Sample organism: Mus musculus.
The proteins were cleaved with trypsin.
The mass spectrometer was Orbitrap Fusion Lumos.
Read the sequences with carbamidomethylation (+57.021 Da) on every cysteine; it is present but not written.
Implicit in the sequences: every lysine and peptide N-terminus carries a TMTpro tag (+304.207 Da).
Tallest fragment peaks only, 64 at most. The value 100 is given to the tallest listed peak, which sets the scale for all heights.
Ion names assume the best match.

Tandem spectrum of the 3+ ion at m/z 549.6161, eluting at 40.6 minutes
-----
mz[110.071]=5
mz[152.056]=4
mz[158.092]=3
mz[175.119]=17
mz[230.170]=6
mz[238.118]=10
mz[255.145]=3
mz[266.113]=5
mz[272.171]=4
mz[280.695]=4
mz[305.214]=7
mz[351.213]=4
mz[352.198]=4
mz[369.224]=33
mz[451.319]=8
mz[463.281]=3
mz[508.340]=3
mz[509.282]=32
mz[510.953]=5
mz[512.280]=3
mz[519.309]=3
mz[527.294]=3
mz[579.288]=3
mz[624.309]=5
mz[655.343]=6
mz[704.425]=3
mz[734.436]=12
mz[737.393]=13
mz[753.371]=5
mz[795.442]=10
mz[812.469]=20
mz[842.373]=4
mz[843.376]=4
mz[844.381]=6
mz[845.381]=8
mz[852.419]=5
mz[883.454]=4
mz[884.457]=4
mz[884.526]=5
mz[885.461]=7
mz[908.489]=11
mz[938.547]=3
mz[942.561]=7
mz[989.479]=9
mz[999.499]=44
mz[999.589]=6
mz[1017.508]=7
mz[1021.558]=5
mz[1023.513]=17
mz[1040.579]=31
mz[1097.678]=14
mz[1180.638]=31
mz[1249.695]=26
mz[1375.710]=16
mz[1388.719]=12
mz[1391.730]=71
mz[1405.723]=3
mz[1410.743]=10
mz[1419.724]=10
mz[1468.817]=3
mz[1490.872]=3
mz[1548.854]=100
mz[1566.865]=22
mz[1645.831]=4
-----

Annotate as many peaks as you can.
175.119: y1
272.171: y2
369.224: y3
280.695: b2(2+)
812.469: b4
463.281: b5(2+)
1040.579: b6
158.092: y1-17
255.145: y2-17
351.213: y3-18
352.198: y3-17
509.282: y5-98
624.309: y6-98
737.393: y7-98
852.419: y8-98
989.479: y9-98
795.442: b4-17
512.280: b6-17(2+)
1180.638: b8-98
110.071: imm H
305.214: tag ion

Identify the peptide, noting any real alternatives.
  VRHDLDAS[+79.9663]PPR, high

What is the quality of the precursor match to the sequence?
The calculated m/z equals 549.6160; accordingly, the error equals +0.2 ppm.